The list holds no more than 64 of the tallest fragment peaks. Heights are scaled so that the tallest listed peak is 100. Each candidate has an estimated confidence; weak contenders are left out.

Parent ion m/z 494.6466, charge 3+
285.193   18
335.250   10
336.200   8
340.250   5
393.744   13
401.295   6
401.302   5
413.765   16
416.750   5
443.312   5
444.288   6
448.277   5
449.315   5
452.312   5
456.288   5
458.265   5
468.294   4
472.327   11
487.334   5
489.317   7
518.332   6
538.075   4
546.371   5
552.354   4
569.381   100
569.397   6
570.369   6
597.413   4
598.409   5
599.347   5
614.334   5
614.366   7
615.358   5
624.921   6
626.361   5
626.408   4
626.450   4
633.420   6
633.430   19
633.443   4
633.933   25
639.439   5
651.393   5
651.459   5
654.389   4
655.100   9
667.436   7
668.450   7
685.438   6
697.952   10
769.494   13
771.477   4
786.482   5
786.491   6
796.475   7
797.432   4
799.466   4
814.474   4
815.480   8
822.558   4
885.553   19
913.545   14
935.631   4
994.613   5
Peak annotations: 285.193 [y5++] | 401.295 [y3+] | 448.277 [b8-H2O++] | 458.265 [b4+] | 472.327 [y4+] | 552.354 [y5-NH3+] | 569.381 [y5+] | 614.366 [b5+] | 624.921 [y11-NH3++] | 633.420 [y11++] | 668.450 [y6+] | 697.952 [y12++] | 769.494 [y7+] | 786.491 [a7+] | 796.475 [b7-H2O+] | 814.474 [b7+] | 885.553 [a8+] | 913.545 [b8+]
Likeliest peptide: SEKIRVTVPALLR [99%]
Modified residues: none | Molecular formula: C66H120N20O18 | Calculated monoisotopic mass: 1480.9089 Da | Error: +6.1 ppm | Explained intensity: 46% | Bonds covered: 9 of 12 | From protein: N-acyl-aromatic-L-amino acid amidohydrolase (carboxylate-forming) (Acy3, Q91XE4) | Location: 297-309 | Observed mass: 1480.918 Da | Order not fixed by the main ion series: K3-I4, L11-R13

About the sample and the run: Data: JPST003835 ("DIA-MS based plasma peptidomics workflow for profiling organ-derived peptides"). Taxonomy: Mus musculus. Recorded for this sample: material: liver; extract: endogenous peptide extract. Which protease was used? None; the peptides were measured undigested. These spectra were measured on timsTOF HT.